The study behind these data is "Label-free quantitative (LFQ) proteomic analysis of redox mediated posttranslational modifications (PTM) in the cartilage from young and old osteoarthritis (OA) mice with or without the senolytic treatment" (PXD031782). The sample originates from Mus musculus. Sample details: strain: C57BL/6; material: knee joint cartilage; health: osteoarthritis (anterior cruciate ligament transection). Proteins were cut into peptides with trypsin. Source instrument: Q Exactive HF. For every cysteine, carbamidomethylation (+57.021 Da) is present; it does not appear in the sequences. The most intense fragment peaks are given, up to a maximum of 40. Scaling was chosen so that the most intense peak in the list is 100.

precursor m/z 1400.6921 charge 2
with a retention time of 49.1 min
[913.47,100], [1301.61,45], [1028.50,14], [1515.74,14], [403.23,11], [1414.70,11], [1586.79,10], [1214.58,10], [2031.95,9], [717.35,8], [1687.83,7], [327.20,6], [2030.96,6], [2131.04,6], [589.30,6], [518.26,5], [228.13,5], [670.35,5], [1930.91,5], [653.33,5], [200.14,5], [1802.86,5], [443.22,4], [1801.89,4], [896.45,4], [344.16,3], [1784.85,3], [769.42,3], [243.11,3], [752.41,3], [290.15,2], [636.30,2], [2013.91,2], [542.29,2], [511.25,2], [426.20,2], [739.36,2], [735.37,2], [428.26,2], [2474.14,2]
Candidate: NLVTNQVTENTATISWDPVQADIDR
Posterior probability: 99%
Close rivals: nothing close
Elemental formula: C119H190N34O44; Explained intensity: 85%; Backbone bonds with an ion: 17 of 24; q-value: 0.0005; Order taken from the database: N1-L2, T4-N5, E9-N10, T11-A12, S15-W16, P18-V19, D24-R25
Assigned peaks: 290.15 -> y2, 403.23 -> y3, 518.26 -> y4, 589.30 -> y5, 717.35 -> y6, 913.47 -> y8, 1028.50 -> y9, 1301.61 -> y11, 1414.70 -> y12, 1515.74 -> y13, 1687.83 -> y15, 1930.91 -> y17, 2031.95 -> y18, 2131.04 -> y19, 228.13 -> b2, 327.20 -> b3, 542.29 -> b5, 670.35 -> b6, 769.42 -> b7, 896.45 -> y8-NH3, 1784.85 -> y16-NH3, 653.33 -> b6-NH3, 200.14 -> a2, 243.11 -> int(NQ), 344.16 -> int(TNQ), 443.22 -> int(VTNQ), 511.25 -> int(PVQAD)